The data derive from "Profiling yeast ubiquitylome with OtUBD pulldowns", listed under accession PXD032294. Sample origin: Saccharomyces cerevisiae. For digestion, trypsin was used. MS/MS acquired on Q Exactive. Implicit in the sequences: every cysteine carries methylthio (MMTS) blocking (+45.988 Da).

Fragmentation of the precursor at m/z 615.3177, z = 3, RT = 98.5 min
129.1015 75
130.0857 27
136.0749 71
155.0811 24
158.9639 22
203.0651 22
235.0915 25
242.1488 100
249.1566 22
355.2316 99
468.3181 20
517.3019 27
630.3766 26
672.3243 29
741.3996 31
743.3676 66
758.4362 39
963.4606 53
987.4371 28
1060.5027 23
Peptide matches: {"SDNKNIAEDVQLEIQK": 0.90}
Theoretical neutral mass: 1842.9323 Da | Explained intensity: 45% | Backbone bonds with an ion: 7 of 15 | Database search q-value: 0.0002 | Source protein: Midasin (MDN1, Q12019) | Position in protein: 1448-1463 | Protein's organism: Saccharomyces cerevisiae | Neutral mass: 1842.931 Da
Peak labels: 129.10 = y1-H2O, 130.09 = y1-NH3, 203.07 = b2, 517.30 = y4, 630.38 = y5, 672.32 = b6, 741.40 = y6-NH3, 743.37 = b7, 758.44 = y6, 987.44 = b9